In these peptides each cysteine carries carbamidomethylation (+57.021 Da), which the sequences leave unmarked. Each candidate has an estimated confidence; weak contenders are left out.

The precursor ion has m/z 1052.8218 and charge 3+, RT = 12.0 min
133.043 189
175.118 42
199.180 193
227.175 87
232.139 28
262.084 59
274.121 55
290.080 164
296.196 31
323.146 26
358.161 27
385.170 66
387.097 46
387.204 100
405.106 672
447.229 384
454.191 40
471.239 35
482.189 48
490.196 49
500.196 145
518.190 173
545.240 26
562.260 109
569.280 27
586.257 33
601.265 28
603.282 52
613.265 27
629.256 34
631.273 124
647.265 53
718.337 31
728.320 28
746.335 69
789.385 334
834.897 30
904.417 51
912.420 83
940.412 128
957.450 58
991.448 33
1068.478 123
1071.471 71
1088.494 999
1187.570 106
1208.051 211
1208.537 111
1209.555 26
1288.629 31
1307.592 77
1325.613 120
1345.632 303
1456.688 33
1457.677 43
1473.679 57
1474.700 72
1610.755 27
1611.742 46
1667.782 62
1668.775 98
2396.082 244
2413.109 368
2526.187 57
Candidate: LLCEDLPGTEDFVGHQGTVPSDNIDSQGR, probability 0.99
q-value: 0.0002
Observed mass: 3155.444 Da
Order not fixed by the main ion series: E4-D5, P7-D11, F12-V13, N23-I24, S26-Q27
Explained peaks: C(cam) immonium 133.043 | y1 175.118 | a2 199.180 | b2 227.175 | y2 232.139 | int CE-28 262.084 | int LC 274.121 | int CE 290.080 | int GHQ 323.146 | int EDL 358.161 | int PGTE 385.170 | int CED-18 387.097 | b3 387.204 | int CED 405.106 | y4 447.229 | int PGTED 500.196 | int LCED 518.190 | y5-17 545.240 | y5 562.260 | a5 603.282 | b5-18 613.265 | b5 631.273 | int PGTEDF 647.265 | y7 789.385 | y8 904.417 | y18^2 957.450 | y9 991.448 | y10-17 1071.471 | y10 1088.494 | y11 1187.570 | y12 1288.629 | y13 1345.632 | y14-17 1456.688 | y14 1473.679 | y15 1610.755 | y16 1667.782 | y16+i 1668.775 | y23-17 2396.082 | y23 2413.109 | y24 2526.187

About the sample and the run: Sample conditions: material: cells. Proteins were digested with trypsin. Measured on Orbitrap Fusion Lumos.